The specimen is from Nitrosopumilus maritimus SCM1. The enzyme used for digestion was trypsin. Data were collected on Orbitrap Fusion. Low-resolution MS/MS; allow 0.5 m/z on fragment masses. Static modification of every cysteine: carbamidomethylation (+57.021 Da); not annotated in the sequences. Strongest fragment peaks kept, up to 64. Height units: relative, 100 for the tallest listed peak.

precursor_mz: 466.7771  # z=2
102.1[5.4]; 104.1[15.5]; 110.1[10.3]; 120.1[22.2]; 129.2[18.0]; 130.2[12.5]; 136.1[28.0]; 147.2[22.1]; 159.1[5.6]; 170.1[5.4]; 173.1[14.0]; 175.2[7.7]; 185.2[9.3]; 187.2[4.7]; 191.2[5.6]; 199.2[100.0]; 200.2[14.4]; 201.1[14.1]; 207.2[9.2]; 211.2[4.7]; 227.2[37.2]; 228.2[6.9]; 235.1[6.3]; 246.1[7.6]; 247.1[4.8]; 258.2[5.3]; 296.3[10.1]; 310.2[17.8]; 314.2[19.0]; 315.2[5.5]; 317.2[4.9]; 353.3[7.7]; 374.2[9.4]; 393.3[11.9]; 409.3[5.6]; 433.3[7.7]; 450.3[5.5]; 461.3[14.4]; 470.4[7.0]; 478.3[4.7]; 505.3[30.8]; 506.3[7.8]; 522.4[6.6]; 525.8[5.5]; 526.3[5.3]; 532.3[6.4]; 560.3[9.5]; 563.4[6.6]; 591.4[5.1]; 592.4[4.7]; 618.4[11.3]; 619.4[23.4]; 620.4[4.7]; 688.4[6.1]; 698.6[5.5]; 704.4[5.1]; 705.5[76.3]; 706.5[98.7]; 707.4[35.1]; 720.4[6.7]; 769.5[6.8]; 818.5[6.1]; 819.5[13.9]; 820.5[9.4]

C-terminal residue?
That is lysine (K).

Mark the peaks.
- y(1)+ +K, 147.2
- y(2)+ +V, 246.1
- y(3)+ +F, 393.3
- y(5)+ +PE, 619.4
- y(5)++, 310.2
- y(6)+ +S, 706.5
- y(7)+ +I, 819.5
- b(2)+ +II, 227.2
- b(3)+ +S, 314.2
- y(1)-H2O+, 129.2
- y(4)-NH3+, 505.3
- y(6)-H2O+, 688.4
- b(3)-H2O+, 296.3
- a(2)+, 199.2
- imm F, 120.1
- y(4)-NH3+ 13C, 506.3
- y(5)+ 13C, 620.4
- y(6)+ 13C, 707.4
- y(7)+ 13C, 820.5

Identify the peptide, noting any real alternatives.
- IISPEFVK (99%)

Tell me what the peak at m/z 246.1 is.
Ion: y(2)+. m/z: 246.1. Corresponds to the last 2 residues (VK), charge 1+.

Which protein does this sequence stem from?
phosphoribosylglycinamide formyltransferase 1 (Nmar_1114, A9A4N2), residues 83 to 90.